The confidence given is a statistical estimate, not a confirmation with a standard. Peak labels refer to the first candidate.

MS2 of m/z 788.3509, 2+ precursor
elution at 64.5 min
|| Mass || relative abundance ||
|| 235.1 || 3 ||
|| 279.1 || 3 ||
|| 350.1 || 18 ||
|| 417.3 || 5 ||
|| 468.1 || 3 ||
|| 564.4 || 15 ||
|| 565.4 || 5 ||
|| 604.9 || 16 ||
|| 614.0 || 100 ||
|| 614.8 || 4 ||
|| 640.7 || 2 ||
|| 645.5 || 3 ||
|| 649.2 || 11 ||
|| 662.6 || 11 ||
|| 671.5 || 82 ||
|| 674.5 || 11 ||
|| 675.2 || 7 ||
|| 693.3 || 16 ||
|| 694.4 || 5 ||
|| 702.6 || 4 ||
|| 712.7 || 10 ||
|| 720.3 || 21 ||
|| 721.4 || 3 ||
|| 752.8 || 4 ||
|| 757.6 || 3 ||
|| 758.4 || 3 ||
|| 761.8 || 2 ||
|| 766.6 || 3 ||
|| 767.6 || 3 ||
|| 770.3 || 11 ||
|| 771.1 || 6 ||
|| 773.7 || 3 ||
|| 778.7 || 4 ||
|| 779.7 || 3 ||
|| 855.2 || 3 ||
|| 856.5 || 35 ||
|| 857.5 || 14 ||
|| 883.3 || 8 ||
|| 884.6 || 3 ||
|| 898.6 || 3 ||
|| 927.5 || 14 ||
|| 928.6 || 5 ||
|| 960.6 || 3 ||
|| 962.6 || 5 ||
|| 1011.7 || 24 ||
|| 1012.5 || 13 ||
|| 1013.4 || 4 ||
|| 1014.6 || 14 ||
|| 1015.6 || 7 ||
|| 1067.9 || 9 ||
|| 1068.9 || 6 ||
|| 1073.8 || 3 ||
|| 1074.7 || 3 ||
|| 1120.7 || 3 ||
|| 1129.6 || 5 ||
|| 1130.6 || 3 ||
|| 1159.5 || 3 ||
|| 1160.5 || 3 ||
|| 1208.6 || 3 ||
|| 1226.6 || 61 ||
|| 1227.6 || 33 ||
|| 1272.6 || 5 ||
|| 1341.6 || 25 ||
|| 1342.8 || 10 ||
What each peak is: y3 +LER 417.3; y4 +F 564.4; y5 +E 693.3; y6 +Y 856.5; y7 +A 927.5; y8 +S 1014.6; y9 +D 1129.6; y10 +P 1226.6; y10++ 614.0; y11 +D 1341.6; y11++ 671.5; b2 +AY 235.1; b3 +D 350.1; b6 +PDS 649.2; b7 +A 720.3; b8 +Y 883.3; b9 +E 1012.5; b10 +F 1159.5; b11 +L 1272.6; y10-H2O 1208.6; y10-H2O++ 604.9; y5 isotope 694.4; b7 isotope 721.4; y6 isotope 857.5; y7 isotope 928.6; b9 isotope 1013.4; y8 isotope 1015.6; y9 isotope 1130.6; b10 isotope 1160.5; y10 isotope 1227.6; y11 isotope 1342.8
Putative IDs:
1) AYDPDSAYEFLER (near certain)
Mods: none
Molecular formula: C71H98N16O25
Theoretical neutral mass: 1574.6889 Da
Precursor error: -1.1 ppm
Matched intensity: 76%
Bonds covered: 10 of 12
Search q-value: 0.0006
Protein: Helicase HerA-like C-terminal domain-containing protein (SAMN02745229_01983, A0A1M5Z3N8)
Residues: 413-425
Organism: Butyrivibrio fibrisolvens

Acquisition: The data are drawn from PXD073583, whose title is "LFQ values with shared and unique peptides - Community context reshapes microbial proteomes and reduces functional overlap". The sample: medium: YCFA medium. Peptides were generated by digestion with trypsin. The spectra were recorded with CID fragmentation. Fragment m/z values are accurate only to about 0.5.